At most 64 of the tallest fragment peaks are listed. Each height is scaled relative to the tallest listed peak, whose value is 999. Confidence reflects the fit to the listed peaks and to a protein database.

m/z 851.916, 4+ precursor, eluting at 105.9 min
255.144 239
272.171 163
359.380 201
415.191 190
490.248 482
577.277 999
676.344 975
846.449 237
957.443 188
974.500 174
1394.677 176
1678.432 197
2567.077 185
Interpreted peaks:
ion	m/z
y2+	272.171
y4+	490.248
y5+	577.277
y6+	676.344
y8+	846.449
y9+	974.500
b4+	415.191
y2-NH3+	255.144
y26-H2O++	1394.677
Top hit: AQNTPSPGQAQADSSSLEQEKYLQAVVSSMPR - 60%
Observed mass: 3403.635 Da

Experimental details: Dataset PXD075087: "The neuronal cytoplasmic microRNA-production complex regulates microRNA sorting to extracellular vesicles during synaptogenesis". Sample from Rattus norvegicus. Proteomics of TRBP immunoprecipitates from rat primary neurons at 7 days in vitro, to find TRBP-interacting RNA-binding proteins. The study links TRBP to microRNA sorting into extracellular vesicles. Only TRBP immunoprecipitation runs are shown here. Recorded for this sample: material: primary embryonic neurons; time: 7 days in vitro; treatment: TRBP antibody immunoprecipitation. Proteins were subjected to digestion with trypsin. The spectra were recorded on Q Exactive Plus.